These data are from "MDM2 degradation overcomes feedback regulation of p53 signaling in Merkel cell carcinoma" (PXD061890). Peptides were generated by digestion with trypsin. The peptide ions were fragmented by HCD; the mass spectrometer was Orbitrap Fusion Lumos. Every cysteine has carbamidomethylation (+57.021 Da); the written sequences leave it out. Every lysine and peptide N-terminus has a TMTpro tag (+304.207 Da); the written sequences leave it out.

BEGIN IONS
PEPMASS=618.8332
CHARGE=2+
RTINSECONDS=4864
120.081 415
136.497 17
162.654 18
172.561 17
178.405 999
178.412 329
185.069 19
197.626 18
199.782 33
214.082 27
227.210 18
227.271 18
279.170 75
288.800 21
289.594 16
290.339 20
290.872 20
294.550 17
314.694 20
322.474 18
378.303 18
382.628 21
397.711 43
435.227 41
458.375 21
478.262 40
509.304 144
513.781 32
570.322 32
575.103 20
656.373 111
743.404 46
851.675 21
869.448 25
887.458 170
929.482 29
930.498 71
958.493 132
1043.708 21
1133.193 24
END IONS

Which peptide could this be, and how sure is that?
{"FGFSSGAFL": "confident"}

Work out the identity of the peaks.
279.170 -> y2, 509.304 -> b2, 656.373 -> b3, 743.404 -> b4, 887.458 -> b6, 958.493 -> b7, 869.448 -> b6-18, 930.498 -> a7, 120.081 -> immonium F

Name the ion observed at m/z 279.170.
You are looking at y2 at m/z 279.170, which corresponds to the last 2 residues (FL), charge 1+.

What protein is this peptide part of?
Coilin (COIL, P38432), residues 49 to 57.

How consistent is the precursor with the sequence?
That is an error of +0.6 ppm, since the calculated m/z is 618.8328.

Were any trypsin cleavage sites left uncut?
No, none.